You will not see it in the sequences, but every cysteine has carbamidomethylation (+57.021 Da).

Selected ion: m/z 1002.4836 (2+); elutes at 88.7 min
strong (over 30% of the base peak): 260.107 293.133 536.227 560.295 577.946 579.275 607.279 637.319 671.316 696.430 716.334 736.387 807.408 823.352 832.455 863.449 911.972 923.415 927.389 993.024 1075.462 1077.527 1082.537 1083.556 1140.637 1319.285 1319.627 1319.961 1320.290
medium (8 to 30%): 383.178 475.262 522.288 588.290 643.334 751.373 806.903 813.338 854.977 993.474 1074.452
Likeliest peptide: AYGVSESEVFQAVDLFDK - 0.90
Elemental formula: C91H134N20O31 | Monoisotopic mass: 2002.9524 Da | Error: +0.1 ppm | Explained intensity: 19% | Neutral mass: 2002.953 Da | Stretches of unproven order: A1-E6, S7-E8, F10-A12, L15-K18
Peaks accounted for: y4 at 522.288; y5 at 637.319; y6 at 736.387; y9 at 1082.537; b6 at 607.279; b8 at 823.352; a6 at 579.275; precursor-H2O(2+) at 993.474

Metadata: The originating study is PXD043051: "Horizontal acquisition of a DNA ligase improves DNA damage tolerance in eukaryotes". Organism(s): Adineta vaga. The sample: material: whole animal soluble protein extract. The protein sample was treated with trypsin for digestion. The instrument used was timsTOF Pro.